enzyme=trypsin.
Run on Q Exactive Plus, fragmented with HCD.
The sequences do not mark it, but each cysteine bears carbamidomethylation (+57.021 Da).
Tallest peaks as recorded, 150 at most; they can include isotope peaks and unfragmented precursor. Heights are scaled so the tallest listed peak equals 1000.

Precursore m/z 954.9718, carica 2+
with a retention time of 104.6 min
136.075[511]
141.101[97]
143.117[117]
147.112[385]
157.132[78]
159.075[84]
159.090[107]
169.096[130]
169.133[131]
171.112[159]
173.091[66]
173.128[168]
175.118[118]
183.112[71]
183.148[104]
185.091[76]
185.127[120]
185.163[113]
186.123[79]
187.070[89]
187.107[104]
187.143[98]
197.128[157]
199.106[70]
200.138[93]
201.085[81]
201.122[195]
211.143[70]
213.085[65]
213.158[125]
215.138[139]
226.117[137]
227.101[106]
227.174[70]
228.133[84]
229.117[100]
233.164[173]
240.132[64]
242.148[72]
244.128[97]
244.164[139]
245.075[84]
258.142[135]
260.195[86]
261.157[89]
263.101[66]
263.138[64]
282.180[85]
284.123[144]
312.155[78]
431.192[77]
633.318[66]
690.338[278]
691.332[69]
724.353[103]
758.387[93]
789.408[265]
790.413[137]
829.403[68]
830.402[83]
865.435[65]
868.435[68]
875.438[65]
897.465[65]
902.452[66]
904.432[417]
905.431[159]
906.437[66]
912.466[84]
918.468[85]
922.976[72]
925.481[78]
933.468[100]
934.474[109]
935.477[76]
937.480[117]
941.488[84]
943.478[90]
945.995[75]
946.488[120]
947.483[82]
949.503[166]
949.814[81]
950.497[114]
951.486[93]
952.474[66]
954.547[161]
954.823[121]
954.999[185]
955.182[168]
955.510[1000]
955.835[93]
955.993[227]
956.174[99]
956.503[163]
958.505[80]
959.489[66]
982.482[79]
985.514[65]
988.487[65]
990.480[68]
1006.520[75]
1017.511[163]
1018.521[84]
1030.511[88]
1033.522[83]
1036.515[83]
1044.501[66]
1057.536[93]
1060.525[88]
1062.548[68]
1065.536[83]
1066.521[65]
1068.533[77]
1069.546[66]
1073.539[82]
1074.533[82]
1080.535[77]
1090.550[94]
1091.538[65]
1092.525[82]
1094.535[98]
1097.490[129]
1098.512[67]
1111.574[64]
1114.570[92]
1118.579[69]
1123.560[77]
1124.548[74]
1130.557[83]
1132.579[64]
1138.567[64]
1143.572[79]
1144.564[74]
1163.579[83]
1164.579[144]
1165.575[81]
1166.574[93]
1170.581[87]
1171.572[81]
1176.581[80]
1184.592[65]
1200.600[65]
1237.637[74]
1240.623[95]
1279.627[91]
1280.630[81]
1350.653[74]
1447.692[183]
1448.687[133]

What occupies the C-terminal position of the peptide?
Lysine, symbol K.

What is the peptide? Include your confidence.
LFGGSPAN(deam)FLDVGGGATAEK, 99%

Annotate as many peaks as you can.
147.11 = y1 | 226.12 = int ATA-H2O | 233.16 = a2 | 244.13 = int ATA | 258.14 = y2-H2O | 261.16 = b2 | 284.12 = int PAN(deam) | 431.19 = int PAN(deam)F | 633.32 = y7 | 690.34 = y8 | 724.35 = y15++ | 789.41 = y9 | 790.41 = y9 isotope | 904.43 = y10 | 905.43 = y10 isotope | 906.44 = y10 2nd isotope | 988.49 = b10-NH3 | 1017.51 = y11 | 1018.52 = y11 isotope | 1164.58 = y12 | 1165.58 = y12 isotope | 1166.57 = y12 2nd isotope | 1279.63 = y13 | 1280.63 = y13 isotope | 1350.65 = y14 | 1447.69 = y15 | 1448.69 = y15 isotope